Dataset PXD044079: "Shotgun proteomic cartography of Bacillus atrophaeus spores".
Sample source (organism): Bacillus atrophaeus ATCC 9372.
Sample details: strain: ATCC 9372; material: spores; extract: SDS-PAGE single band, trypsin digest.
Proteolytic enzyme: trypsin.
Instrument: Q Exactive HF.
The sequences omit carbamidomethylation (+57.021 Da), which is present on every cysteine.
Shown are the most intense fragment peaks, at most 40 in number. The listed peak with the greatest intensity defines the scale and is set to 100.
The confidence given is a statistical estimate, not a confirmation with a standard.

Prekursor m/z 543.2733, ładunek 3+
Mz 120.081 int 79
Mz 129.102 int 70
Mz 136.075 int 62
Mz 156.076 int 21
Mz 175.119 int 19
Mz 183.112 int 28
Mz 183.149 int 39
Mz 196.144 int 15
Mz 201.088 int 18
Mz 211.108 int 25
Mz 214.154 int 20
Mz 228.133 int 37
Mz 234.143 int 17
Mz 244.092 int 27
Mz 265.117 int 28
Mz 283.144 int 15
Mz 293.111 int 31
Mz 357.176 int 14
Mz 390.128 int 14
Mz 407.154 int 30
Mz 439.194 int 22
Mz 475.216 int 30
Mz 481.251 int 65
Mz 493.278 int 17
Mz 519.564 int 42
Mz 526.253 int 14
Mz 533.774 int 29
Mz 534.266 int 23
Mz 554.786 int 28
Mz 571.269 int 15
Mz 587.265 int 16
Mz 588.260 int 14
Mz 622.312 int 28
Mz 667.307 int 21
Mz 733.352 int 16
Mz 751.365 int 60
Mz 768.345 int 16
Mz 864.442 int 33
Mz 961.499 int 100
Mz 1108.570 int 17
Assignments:
234.14  y2
493.28  y4
622.31  y5
751.37  y6
864.44  y7
961.50  y8
481.25  y8^2
1108.57  y9
554.79  y9^2
228.13  b2
357.18  b3
667.31  b5
129.10  y1-H2O
733.35  y6-H2O
211.11  b2-NH3
244.09  int NE
265.12  int EY-CO
293.11  int EY
390.13  int EEM
407.15  int NEY
120.08  imm F
136.08  imm Y
Peptide: LNEYFPIEEMKSK (almost certain, 99%)
Mods: none
Chemical formula: C74H114N16O23S
Error: +1.1 ppm
Explained intensity: 67%
Source protein: Thiol oxidation management factor putative acetyltransferase (BATR1942_03385, A0ABN3Z6Q2)
Taxon: Bacillus atrophaeus